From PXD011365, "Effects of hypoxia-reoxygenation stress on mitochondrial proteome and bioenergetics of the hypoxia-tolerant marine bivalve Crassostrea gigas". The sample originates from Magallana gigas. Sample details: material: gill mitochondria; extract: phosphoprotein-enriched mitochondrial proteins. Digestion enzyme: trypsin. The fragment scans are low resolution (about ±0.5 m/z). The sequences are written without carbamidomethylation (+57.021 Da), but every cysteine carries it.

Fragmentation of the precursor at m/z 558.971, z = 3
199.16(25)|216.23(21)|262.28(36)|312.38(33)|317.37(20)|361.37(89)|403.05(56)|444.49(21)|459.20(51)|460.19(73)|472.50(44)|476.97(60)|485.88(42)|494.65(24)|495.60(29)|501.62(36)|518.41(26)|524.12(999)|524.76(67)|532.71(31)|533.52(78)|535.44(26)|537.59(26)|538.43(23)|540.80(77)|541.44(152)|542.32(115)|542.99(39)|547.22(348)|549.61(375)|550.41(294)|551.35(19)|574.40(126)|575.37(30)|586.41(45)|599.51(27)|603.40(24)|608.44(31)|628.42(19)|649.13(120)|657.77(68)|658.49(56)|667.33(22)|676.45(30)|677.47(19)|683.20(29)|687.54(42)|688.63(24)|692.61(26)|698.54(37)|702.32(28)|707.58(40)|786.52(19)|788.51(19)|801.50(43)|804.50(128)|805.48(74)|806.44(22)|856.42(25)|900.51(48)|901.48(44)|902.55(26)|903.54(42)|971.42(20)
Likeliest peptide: EIQKGETTTLNVVSR
Confidence: 99%
Molecular formula: C70H123N21O26; Calculated mass: 1673.8948 Da; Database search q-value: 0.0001; Observed mass: 1673.891 Da
Fragment assignments: y2+ (262.28); y3+ (361.37); y4+ (460.19); y5+ (574.40); y5+ M+1 (575.37); b11++ (608.44); b12-H2O++ (649.13); y6+ (687.54); y6+ M+1 (688.63); b13++ (707.58); b7+ (786.52); y7+ (788.51)